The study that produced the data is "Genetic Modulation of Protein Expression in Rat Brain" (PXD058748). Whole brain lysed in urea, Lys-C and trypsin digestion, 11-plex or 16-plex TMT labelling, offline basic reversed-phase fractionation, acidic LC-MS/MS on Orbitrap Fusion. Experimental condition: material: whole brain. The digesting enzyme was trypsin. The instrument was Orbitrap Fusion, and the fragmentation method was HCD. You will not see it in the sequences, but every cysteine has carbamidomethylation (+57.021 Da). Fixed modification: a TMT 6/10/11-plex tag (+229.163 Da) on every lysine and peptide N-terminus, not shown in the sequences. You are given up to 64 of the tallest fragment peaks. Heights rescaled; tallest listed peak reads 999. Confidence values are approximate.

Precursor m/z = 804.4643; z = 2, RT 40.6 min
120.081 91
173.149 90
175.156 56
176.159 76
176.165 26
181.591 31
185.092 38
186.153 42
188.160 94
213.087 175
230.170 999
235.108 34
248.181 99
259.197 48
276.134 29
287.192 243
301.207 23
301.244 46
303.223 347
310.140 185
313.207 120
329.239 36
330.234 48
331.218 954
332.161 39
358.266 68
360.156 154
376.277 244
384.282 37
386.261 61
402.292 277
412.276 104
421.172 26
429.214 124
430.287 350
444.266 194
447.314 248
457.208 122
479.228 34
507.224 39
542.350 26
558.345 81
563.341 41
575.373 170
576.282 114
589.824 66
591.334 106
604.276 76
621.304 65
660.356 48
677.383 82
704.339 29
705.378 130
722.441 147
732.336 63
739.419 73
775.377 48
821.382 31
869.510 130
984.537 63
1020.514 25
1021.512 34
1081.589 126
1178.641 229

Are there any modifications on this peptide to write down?
None to report.

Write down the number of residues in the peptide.
It has 10 residues.

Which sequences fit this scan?
TVPPDFFQAK 99%

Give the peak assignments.
376.277: y1; 447.314: y2; 575.373: y3; 722.441: y4; 869.510: y5; 984.537: y6; 1081.589: y7; 1178.641: y8; 589.824: y8++; 331.218: b1; 430.287: b2; 739.419: b5; 358.266: y1-H2O; 558.345: y3-NH3; 412.276: b2-H2O; 303.223: a1; 402.292: a2; 185.092: internal PD-CO; 213.087: internal PD; 276.134: internal FQ; 310.140: internal PPD; 360.156: internal PDF; 457.208: internal PPDF; 507.224: internal PDFF; 604.276: internal PPDFF; 732.336: internal PPDFFQ; 120.081: immonium F; 230.170: intact tag

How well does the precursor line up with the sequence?
The calculated m/z comes out at 804.4635, for an error of +1.0 ppm.

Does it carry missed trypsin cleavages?
Missed sites: 0.